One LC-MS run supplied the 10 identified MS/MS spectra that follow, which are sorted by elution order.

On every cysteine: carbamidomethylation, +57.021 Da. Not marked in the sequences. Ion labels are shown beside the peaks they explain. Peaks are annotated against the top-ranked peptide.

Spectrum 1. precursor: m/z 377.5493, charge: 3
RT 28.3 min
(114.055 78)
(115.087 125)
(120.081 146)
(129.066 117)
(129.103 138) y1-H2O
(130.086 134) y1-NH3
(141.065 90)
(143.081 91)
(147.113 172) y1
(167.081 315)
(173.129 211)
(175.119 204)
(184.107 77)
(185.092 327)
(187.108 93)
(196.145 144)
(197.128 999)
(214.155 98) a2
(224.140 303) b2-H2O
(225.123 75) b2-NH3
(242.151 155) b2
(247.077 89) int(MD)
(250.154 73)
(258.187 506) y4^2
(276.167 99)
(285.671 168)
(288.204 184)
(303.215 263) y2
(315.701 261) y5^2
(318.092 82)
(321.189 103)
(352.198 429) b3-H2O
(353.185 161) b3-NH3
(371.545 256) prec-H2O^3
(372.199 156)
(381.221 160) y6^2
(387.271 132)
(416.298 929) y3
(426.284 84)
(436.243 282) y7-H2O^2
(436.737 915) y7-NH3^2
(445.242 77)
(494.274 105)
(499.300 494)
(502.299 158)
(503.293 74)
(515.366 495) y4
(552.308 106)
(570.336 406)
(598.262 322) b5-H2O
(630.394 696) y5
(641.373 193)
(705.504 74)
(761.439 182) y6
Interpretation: QLQMDVIRK (0.99)
Mods: none | Bond coverage: 7 of 8 | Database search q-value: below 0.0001 | Observed mass: 1129.626 Da | Residues whose order the peaks leave open: Q1-L2

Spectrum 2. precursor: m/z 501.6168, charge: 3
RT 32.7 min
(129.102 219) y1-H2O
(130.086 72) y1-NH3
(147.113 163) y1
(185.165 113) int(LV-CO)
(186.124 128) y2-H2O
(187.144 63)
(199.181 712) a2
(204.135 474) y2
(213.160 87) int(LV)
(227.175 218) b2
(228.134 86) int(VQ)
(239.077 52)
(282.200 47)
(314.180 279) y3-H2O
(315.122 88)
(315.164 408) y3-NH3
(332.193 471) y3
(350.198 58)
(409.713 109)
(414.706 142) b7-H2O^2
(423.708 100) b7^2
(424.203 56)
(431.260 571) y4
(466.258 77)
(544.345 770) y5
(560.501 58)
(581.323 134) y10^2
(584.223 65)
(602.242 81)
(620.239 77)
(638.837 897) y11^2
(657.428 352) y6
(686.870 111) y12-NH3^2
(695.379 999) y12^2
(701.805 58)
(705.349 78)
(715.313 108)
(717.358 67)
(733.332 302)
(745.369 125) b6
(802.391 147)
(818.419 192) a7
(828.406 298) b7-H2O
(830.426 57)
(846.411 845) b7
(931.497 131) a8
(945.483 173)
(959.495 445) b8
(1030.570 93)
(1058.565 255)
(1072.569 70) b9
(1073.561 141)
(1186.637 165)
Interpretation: ILDRCSTILVQGK (0.99)
Mods: only the fixed ones | Bond coverage: 10 of 12 | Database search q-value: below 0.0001 | Observed mass: 1501.829 Da | Residues whose order the peaks leave open: R4-S6

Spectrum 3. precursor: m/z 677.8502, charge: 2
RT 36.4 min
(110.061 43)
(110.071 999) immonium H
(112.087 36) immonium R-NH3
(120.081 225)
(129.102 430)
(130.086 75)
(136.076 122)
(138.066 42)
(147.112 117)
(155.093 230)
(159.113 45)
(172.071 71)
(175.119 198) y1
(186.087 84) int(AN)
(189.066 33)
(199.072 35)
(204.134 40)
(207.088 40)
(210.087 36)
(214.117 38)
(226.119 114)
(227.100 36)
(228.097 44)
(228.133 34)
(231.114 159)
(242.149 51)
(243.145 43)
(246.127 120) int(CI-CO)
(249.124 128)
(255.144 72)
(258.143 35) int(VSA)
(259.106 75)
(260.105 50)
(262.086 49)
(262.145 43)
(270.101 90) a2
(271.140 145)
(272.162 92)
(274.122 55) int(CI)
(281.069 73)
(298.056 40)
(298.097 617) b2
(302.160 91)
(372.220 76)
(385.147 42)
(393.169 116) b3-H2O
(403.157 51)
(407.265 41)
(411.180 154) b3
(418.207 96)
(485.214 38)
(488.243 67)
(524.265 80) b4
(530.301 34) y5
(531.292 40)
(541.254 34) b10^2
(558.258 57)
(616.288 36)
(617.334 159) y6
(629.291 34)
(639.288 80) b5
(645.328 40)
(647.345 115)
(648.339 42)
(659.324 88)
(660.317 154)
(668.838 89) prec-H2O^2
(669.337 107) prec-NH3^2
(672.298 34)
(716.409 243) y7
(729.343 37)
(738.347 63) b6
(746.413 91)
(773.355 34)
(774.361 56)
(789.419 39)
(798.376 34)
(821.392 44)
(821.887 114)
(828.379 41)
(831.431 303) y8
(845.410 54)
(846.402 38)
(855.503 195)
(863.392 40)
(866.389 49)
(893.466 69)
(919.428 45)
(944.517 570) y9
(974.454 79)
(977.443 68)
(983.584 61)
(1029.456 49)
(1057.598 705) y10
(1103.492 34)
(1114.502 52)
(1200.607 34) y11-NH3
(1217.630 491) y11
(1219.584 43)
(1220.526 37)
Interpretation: HCILDVSANAVR (0.99)
Mods: only the fixed ones | Bond coverage: 9 of 11 | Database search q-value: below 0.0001 | Observed mass: 1353.686 Da | Residues whose order the peaks leave open: A8-A10

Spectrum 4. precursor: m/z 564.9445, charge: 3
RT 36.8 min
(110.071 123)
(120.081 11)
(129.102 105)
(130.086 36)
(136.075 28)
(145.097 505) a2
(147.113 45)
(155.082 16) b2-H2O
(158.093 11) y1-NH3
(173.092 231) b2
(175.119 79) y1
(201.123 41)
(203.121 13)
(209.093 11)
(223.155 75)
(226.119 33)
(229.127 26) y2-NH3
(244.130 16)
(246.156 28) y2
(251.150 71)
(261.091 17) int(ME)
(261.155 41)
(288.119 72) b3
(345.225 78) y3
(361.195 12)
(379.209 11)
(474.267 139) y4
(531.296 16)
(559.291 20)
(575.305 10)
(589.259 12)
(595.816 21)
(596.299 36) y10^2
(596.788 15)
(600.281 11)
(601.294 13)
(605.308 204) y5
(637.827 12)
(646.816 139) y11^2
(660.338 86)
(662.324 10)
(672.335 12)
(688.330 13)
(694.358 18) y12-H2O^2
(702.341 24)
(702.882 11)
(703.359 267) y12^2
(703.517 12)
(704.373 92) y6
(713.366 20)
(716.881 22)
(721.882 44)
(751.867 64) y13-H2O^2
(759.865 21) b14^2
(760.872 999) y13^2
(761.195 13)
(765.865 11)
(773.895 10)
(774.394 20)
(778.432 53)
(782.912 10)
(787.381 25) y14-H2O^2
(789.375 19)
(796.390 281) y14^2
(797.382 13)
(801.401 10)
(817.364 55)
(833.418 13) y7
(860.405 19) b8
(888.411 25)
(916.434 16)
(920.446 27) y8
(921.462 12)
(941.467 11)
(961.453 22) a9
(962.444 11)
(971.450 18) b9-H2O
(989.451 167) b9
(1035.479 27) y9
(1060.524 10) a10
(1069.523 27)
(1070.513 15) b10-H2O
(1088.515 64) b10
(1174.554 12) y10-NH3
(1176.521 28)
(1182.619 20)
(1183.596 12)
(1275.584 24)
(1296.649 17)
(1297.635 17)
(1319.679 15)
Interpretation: TADLTRDSEVMEVAR (0.99)
Mods: none | Bond coverage: 14 of 14 | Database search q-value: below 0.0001 | Observed mass: 1691.812 Da | Residues whose order the peaks leave open: none

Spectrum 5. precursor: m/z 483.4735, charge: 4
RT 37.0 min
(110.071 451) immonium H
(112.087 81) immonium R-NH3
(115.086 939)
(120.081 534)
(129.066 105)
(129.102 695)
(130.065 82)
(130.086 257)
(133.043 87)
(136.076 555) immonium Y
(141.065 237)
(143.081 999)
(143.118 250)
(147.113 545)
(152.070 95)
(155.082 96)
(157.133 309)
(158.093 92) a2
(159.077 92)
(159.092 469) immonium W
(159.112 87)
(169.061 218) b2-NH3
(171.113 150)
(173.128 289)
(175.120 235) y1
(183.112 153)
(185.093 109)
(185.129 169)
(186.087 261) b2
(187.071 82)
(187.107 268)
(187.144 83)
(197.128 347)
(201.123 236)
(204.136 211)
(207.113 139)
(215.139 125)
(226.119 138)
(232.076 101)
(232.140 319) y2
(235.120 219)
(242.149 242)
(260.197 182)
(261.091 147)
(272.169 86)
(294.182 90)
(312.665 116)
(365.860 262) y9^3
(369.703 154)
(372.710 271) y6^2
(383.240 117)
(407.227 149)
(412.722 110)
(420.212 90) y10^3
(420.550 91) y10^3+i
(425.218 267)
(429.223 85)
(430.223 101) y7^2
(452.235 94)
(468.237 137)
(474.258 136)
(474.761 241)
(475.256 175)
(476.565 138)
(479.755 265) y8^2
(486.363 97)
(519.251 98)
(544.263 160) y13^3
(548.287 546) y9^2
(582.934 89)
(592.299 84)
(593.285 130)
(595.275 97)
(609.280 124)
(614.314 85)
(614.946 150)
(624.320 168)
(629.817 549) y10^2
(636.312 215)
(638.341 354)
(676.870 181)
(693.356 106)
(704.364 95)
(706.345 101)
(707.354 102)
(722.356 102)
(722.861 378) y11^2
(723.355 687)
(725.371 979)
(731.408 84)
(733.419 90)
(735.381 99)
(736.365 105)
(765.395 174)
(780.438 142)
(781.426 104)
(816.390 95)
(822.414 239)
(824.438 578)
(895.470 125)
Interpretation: ANDGEWYHVDIQRDGR (0.99)
Mods: none | Bond coverage: 10 of 15 | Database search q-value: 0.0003 | Observed mass: 1929.865 Da | Residues whose order the peaks leave open: A1-N2, G4-E5, I11-D14

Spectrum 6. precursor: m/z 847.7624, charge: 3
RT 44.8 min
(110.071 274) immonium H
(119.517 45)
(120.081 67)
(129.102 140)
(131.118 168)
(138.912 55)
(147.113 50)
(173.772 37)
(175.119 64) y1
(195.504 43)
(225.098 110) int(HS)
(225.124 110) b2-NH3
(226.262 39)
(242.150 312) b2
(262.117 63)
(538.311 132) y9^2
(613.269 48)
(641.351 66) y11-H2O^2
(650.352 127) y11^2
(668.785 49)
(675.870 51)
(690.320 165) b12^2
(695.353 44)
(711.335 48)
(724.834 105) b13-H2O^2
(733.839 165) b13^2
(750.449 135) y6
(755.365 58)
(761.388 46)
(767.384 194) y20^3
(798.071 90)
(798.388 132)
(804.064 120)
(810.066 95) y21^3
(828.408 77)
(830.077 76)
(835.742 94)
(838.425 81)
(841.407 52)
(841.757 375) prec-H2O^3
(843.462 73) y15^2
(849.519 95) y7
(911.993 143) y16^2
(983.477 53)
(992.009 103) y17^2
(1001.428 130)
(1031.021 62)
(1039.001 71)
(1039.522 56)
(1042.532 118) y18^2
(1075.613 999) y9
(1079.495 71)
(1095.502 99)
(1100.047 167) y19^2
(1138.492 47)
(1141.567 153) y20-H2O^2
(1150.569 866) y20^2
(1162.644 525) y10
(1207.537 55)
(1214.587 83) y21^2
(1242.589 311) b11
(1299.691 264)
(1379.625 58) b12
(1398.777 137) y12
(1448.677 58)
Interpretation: IQTDTCHSTVVHSPEVYSVIIR (0.99)
Mods: only the fixed ones | Bond coverage: 14 of 21 | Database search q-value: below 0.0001 | Observed mass: 2540.265 Da | Residues whose order the peaks leave open: S8-V10, P14-E15, Y17-I21

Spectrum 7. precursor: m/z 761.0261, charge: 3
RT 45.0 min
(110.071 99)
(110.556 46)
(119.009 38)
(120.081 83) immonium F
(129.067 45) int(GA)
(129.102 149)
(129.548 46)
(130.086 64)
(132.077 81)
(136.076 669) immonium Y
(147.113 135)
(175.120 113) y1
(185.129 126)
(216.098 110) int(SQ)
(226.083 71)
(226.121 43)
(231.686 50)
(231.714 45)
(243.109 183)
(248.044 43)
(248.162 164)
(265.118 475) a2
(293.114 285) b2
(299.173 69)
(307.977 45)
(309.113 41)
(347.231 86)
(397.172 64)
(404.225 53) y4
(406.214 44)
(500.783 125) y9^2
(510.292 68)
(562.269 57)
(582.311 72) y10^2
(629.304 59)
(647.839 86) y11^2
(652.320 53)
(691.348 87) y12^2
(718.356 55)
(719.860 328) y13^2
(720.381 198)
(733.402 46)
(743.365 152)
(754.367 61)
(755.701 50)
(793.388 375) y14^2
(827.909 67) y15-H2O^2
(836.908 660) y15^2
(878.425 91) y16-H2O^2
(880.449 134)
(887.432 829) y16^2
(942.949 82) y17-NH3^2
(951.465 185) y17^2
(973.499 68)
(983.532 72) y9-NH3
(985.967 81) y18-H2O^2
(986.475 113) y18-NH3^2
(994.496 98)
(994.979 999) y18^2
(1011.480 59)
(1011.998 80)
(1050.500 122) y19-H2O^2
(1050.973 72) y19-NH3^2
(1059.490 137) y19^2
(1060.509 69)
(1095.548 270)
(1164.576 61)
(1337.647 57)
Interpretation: YESQTSFGSMYPTRIEGATR (0.99)
Mods: none | Bond coverage: 13 of 19 | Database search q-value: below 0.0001 | Observed mass: 2280.056 Da | Residues whose order the peaks leave open: P12-E16, G17-T19

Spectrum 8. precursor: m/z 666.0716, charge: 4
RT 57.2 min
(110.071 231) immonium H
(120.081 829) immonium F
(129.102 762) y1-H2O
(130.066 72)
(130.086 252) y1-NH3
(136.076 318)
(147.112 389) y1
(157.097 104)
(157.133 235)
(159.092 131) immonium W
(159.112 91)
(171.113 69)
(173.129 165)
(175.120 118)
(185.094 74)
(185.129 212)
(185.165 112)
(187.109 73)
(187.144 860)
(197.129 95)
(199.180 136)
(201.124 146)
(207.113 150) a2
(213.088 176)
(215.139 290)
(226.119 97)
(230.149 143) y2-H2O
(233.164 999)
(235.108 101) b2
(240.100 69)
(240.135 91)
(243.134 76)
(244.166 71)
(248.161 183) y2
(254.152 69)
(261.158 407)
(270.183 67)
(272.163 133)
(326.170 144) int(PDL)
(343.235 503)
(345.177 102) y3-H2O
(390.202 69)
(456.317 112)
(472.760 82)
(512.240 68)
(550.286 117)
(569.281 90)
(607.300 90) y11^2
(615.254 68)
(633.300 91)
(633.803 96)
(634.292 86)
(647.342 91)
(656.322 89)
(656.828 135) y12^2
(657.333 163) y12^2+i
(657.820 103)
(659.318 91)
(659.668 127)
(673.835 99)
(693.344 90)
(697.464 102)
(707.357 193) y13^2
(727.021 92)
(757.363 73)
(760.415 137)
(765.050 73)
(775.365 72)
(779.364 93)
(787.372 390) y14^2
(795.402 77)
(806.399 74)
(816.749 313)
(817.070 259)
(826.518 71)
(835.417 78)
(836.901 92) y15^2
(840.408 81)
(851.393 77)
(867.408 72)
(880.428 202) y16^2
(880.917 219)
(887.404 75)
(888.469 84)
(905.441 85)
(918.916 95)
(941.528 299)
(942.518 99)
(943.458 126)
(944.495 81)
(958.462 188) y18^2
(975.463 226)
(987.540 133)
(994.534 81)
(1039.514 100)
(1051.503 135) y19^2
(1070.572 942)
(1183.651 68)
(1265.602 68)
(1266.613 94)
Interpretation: FSPDLWGVSVCTVDGQRHSIGDTK (0.90)
Mods: only the fixed ones | Bond coverage: 11 of 23 | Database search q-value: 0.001 | Observed mass: 2660.257 Da | Residues whose order the peaks leave open: F1-S2, P3-L5, G7-V8, D14-D22

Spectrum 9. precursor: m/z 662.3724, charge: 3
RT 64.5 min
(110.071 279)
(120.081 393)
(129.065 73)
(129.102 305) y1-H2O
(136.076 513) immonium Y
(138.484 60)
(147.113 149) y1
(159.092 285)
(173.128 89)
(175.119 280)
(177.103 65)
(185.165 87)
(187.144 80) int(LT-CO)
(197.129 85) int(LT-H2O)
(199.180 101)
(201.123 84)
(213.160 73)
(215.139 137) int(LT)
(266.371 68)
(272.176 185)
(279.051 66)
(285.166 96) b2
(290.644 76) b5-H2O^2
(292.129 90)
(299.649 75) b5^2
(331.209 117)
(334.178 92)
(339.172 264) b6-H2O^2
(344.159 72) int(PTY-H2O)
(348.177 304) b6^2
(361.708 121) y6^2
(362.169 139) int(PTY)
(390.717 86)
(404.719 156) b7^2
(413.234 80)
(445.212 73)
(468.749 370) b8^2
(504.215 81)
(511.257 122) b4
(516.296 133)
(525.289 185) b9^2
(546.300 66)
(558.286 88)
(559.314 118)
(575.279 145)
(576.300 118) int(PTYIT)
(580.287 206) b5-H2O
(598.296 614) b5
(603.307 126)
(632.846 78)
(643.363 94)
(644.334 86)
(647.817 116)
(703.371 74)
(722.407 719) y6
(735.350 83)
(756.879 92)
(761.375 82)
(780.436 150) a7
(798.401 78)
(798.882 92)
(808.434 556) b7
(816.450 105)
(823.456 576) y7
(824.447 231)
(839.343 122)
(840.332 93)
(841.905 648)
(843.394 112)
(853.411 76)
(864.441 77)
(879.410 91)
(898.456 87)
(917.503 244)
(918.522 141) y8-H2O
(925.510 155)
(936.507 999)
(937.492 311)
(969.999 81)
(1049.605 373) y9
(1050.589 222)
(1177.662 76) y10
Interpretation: RQPESPLQLLTPTYITK (0.99)
Mods: none | Bond coverage: 10 of 16 | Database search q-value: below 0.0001 | Observed mass: 1984.095 Da | Residues whose order the peaks leave open: R1-Q2, P3-E4, P12-T16

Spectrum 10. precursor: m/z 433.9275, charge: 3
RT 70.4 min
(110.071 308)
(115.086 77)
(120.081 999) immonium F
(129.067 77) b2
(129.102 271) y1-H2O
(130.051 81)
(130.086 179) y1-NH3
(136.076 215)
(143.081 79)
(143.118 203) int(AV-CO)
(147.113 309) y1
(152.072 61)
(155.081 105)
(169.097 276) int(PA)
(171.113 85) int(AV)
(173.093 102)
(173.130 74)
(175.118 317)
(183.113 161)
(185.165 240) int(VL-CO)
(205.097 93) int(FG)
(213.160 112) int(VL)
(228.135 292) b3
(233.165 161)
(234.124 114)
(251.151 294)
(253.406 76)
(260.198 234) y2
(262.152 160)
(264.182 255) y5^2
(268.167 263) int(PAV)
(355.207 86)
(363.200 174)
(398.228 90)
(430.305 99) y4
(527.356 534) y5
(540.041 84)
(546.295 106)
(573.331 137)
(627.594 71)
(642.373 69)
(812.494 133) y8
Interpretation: GAVLFGLDPAVIK (0.99)
Mods: none | Bond coverage: 7 of 12 | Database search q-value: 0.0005 | Observed mass: 1298.761 Da | Residues whose order the peaks leave open: G1-A2, L4-F5, G6-D8, A10-V11

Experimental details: The study's record names Homo sapiens and Mus musculus. Experimental condition: strain: C57BL/6; material: cerebellum; genotype: wild type; extract: whole tissue lysate (8 M urea); method: Orbitrap Exploris 480. enzyme=trypsin. Fragmentation was carried out by HCD.